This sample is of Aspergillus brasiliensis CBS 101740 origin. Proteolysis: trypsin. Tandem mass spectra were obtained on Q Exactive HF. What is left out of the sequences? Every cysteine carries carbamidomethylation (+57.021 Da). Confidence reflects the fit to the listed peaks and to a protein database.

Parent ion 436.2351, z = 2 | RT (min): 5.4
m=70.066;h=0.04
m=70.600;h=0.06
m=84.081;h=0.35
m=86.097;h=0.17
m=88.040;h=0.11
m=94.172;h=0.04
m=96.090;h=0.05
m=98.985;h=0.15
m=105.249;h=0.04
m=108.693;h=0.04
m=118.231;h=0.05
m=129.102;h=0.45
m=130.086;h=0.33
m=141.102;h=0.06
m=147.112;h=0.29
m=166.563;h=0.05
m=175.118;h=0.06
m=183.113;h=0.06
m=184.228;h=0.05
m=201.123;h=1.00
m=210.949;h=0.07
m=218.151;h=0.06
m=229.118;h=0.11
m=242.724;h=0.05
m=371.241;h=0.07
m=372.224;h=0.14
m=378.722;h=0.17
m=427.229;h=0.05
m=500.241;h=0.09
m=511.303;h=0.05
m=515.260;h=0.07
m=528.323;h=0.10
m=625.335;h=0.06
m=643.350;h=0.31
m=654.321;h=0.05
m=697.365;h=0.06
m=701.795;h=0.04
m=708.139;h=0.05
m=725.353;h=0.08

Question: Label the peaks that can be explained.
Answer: y1 at 147.112, y2 at 218.151, y4 at 372.224, y5 at 528.323, y6 at 643.350, y7^2 at 378.722, b2 at 229.118, b4 at 500.241, b6 at 654.321, b7 at 725.353, y1-18 at 129.102, y1-17 at 130.086, y5-17 at 511.303, y6-18 at 625.335, a1 at 88.040, a2 at 201.123, a7 at 697.365, p-18^2 at 427.229, Imm-P at 70.066, Imm-K-17 at 84.081, Imm-L/I at 86.097

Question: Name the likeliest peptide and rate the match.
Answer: DLDRPGAK 0.99

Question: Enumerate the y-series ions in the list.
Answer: y1, y2, y4, y5, y6 and y7.

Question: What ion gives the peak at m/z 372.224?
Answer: The annotation at m/z 372.224 is y4, which stands for the last 4 residues (PGAK), charge 1+.

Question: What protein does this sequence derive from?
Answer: Large ribosomal subunit protein uL3 (ASPBRDRAFT_192519, A0A1L9UXM0), residues 84 to 91.

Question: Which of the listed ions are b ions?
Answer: b2, b4, b6 and b7.